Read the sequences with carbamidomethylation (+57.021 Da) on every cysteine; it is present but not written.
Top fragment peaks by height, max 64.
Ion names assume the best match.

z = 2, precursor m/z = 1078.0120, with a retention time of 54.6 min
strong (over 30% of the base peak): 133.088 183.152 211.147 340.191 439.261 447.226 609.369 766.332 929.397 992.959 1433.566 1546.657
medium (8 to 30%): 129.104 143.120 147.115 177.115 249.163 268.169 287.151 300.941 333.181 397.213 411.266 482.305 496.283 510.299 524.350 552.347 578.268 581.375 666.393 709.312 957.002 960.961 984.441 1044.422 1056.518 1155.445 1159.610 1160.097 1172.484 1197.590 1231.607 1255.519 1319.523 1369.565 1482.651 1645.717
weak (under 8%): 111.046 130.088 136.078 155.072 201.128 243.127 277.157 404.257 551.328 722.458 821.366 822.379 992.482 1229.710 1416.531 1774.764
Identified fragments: 147.115 (y1 +K), 333.181 (y3 +GE), 447.226 (y4 +N), 578.268 (y5 +M), 709.312 (y6 +M), 766.332 (y7 +G), 929.397 (y8 +Y), 1044.422 (y9 +D), 1172.484 (y10 +Q), 1319.523 (y11 +M(ox)), 1433.566 (y12 +N), 1546.657 (y13 +I), 1645.717 (y14 +V), 1774.764 (y15 +E), 992.959 (y17^2+ +PL), 268.169 (b3 +GIP), 510.299 (b5 +LE), 609.369 (b6 +V), 722.458 (b7 +I), 129.104 (y1-18), 130.088 (y1-17), 1255.519 (y11-64), 1369.565 (y12-64), 1416.531 (y12-17), 1482.651 (y13-64), 960.961 (y17-64^2+), 984.441 (y17-17^2+), 143.120 (a2), 482.305 (a5), 581.375 (a6), 183.152 (IP-28 internal), 211.147 (IP internal), 340.191 (PLE internal), 439.261 (PLEV internal), 552.347 (PLEVI internal), 666.393 (PLEVIN internal), 136.078 (imm Y)
Proposed peptide: GIPLEVINM(ox)QDYGMMNGEK
Confidence: 99%
Elemental formula: C91H147N23O31S3
Error: +13.9 ppm
Intensity explained: 76%
Bond coverage: 16 of 18
Precursor neutral mass: 2154.009 Da
Residues whose order the peaks leave open: G1-I2, G17-E18

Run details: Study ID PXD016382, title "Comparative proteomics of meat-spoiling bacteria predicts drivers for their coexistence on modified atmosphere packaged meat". Sample conditions: material: bacterial cells; medium: meat simulation medium; time: exponential growth phase. Digestion was done with trypsin. Instrument: Q Exactive HF-X (fragmentation by HCD).